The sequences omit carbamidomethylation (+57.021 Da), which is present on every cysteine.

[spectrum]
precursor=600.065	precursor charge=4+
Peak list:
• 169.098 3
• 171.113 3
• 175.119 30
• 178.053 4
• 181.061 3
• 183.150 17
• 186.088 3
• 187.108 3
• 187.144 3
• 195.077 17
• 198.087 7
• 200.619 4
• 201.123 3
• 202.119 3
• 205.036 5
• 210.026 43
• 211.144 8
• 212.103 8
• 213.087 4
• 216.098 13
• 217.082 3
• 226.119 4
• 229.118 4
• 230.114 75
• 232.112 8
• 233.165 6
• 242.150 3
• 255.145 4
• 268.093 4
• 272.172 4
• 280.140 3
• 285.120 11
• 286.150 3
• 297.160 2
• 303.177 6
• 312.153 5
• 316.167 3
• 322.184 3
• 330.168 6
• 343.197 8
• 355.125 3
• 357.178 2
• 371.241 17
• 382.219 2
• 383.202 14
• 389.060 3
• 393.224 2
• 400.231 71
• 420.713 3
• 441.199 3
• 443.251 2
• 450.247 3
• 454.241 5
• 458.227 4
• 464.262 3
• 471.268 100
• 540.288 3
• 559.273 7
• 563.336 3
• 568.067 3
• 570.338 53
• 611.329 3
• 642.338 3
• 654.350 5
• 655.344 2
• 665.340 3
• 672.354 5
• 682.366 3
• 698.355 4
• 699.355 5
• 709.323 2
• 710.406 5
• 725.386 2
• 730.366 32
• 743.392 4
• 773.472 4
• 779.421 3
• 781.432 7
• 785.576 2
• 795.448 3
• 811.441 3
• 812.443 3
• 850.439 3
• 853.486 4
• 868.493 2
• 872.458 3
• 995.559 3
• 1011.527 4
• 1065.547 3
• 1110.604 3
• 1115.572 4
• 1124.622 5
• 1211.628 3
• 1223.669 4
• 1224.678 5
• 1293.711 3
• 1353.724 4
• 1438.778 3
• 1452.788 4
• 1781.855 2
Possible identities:
* TQLDTLAFLAHAAVSQCVAPQR 99%
Mods: only the fixed ones; Calculated monoisotopic mass: 2396.2271 Da; Backbone bonds with an ion: 16 of 21; Precursor neutral mass: 2396.231 Da; Residues whose order the peaks leave open: T1-Q2, F8-H11, S15-Q16
Fragment assignments:
mz,ion
169.098,AP internal
171.113,AV internal
175.119,y1
187.108,VS internal
198.087,SQ-H2O internal
200.619,y3++
201.123,LD-CO internal
202.119,a2
212.103,b2-H2O
213.087,b2-NH3
216.098,SQ internal
217.082,DT internal
226.119,PQ internal
229.118,LD internal
230.114,b2
242.150,QL internal
280.140,AHA internal
286.150,y2-NH3
297.160,APQ internal
303.177,y2
312.153,LDT-H2O internal
322.184,LAH internal
330.168,LDT internal
343.197,b3
357.178,y6-NH3++
382.219,y3-H2O
383.202,y3-NH3
393.224,LAHA internal
400.231,y3
441.199,b4-NH3
443.251,LDTL internal
454.241,y4-NH3
458.227,b4
471.268,y4
559.273,b5
570.338,y5
654.350,b6-H2O
655.344,b6-H2O 13C
672.354,b6
725.386,b7-H2O
730.366,y6
743.392,b7
872.458,b8-H2O
1115.572,y10
1211.628,b11
1353.724,b13
1452.788,b14

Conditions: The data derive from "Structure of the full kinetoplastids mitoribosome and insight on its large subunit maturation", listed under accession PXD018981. Species in the dataset: Leishmania tarentolae and Trypanosoma cruzi cruzi. These spectra were measured on Q Exactive.